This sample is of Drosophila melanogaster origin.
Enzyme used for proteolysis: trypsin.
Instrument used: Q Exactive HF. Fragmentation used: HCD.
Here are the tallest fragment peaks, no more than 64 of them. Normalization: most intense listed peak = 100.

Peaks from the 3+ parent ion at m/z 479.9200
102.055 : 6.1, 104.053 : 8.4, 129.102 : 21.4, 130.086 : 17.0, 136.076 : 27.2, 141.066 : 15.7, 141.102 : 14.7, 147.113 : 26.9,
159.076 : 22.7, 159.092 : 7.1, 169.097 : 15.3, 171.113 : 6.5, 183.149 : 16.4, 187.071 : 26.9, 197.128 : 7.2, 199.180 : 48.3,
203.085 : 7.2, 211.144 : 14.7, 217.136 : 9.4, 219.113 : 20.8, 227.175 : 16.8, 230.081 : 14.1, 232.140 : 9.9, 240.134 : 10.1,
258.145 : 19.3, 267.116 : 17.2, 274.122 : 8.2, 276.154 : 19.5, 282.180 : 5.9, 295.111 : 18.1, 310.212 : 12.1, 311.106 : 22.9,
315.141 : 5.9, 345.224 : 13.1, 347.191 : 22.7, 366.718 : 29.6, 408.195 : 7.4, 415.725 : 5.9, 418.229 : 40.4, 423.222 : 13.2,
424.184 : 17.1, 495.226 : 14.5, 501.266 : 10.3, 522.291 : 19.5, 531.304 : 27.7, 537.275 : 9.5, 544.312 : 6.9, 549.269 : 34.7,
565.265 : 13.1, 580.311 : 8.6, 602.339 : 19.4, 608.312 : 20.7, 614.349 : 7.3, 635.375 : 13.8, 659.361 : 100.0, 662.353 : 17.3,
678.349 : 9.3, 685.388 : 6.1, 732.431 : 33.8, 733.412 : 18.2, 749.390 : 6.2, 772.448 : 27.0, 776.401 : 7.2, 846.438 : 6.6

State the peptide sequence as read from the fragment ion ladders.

The precursor at m/z 479.9200 with charge 3+ has a neutral mass of 1436.738 Da.

y series, C-terminal residue first, counted from water plus a proton (19.018):
y1 147.113: +128.095 = K
y2 276.154: +129.041 = E
y3 347.191: +71.037 = A
y4 418.229: +71.038 = A
y5 549.269: +131.040 = M
y6 662.353: +113.084 = L/I
The last y ion falls 775.39 short of MH+, which corresponds to residues not identified by this step

b ladder (N-terminus first), start = proton (1.007):
b2 311.106: +310.099 = tentatively M(+15.99) + Y, order unknown
b4 537.275: +226.169 = maybe L/I + L/I
b5 608.312: +71.037 = A
b7 776.401: +168.089 = tentatively A + P, order unknown

The steps fix [310.099 Da][226.169 Da]A[168.089 Da]LMAAEK, where a mass stands for residues that they leave open. Leu and Ile weigh the same, so both are written L.

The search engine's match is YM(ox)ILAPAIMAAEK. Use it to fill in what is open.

YM(ox) accounts for the 310.099 gap (calc. 310.099).
IL accounts for the 226.169 gap (calc. 226.168).
PA accounts for the 168.089 gap (calc. 168.090).
Whole peptide: calculated 1436.741 Da, measured 1436.738.

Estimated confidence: 90%
Competing matches: YMILAPAIM(ox)AAEK [5%]
Fragment ions (best match):
102.055: Imm-E
104.053: Imm-M
129.102: y1-H2O
130.086: y1-NH3
136.076: Imm-Y
147.113: y1
240.134: internal-APA
258.145: y2-H2O
274.122: internal-MAA
276.154: y2
282.180: internal-LAP
311.106: b2
347.191: y3
415.725: y8++
418.229: y4
537.275: b4
544.312: b5-CH4SO
549.269: y5
608.312: b5
662.353: y6
776.401: b7